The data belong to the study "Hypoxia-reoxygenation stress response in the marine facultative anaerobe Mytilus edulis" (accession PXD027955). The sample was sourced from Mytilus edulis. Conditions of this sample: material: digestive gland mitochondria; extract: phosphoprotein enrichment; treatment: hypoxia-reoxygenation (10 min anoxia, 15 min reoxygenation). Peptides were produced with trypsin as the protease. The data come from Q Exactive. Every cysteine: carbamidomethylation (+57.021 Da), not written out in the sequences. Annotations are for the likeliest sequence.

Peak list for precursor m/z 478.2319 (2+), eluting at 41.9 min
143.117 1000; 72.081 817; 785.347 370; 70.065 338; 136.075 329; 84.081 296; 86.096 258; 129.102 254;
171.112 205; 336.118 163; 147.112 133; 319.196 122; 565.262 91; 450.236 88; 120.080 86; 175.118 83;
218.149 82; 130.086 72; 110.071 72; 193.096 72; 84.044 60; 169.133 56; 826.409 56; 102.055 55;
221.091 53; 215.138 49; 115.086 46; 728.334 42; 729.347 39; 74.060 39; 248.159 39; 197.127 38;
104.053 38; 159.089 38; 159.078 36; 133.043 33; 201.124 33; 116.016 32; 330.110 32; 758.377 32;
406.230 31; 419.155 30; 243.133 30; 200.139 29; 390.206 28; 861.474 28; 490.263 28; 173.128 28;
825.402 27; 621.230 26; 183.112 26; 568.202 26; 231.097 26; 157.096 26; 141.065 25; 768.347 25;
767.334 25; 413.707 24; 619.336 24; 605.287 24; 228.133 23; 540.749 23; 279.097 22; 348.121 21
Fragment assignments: 147.112 [y1], 218.149 [y2], 319.196 [y3], 450.236 [y4], 565.262 [y5], 785.347 [y7], 171.112 [b2], 228.133 [b3], 129.102 [y1-H2O], 130.086 [y1-NH3], 201.124 [y2-NH3], 767.334 [y7-H2O], 143.117 [a2], 200.139 [a3], 157.096 [int VG], 193.096 [int GY-CO], 221.091 [int GY], 279.097 [int YD], 330.110 [int DMT-H2O], 336.118 [int GYD], 348.121 [int DMT], 419.155 [int DMTA], 72.081 [Imm-V], 74.060 [Imm-T], 84.081 [Imm-K-NH3], 104.053 [Imm-M], 136.075 [Imm-Y]
First choice: AVGYDMTAK, high, 99%
Formula: C41H66N10O14S | Calculated mass: 954.4481 Da | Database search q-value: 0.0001 | Neutral mass: 954.449 Da | Order not fixed by the main ion series: A1-V2